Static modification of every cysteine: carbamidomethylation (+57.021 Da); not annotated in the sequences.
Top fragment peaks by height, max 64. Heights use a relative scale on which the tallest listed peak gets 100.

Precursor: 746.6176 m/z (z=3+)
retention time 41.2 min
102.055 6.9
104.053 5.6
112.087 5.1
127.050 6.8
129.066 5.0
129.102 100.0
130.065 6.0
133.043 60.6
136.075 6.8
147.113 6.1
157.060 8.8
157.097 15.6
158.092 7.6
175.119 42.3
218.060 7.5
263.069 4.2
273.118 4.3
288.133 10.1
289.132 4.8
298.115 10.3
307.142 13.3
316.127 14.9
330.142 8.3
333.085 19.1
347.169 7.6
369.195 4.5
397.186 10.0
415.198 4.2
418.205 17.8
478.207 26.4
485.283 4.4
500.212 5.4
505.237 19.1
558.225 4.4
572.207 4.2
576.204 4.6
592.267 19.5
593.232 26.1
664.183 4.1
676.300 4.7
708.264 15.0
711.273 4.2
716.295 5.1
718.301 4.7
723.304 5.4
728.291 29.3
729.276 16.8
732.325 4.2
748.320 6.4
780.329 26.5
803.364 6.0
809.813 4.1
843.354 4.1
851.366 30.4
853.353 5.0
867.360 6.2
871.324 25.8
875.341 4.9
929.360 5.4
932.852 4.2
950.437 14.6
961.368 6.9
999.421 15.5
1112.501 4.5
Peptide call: GVCGDMDM(ox)DEIKYDDGNCK (confidence 80%); or GVCGDM(ox)DMDEIKYDDGNCK (confidence 20%)
Annotated peaks for the leading candidate: immonium E (102.055), immonium M (104.053), a2 (129.102), immonium C(cam) (133.043), immonium Y (136.075), y1 (147.113), b2 (157.097), a3 (289.132), y2 (307.142), int CGD (333.085), y4 (478.207), y8++ (500.212), y5-NH3 (576.204), y5 (593.232), y6 (708.264), y13++ (809.813), y7 (871.324), y14++ (875.341), y16-CH4SO++ (929.360), y15++ (932.852), y16++ (961.368), y8 (999.421), y9 (1112.501)

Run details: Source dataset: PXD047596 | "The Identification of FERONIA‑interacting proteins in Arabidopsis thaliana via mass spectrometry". Sample organism: Arabidopsis thaliana. Proteolysis was carried out with trypsin. Fragmentation was carried out by HCD, with Q Exactive HF-X as the instrument.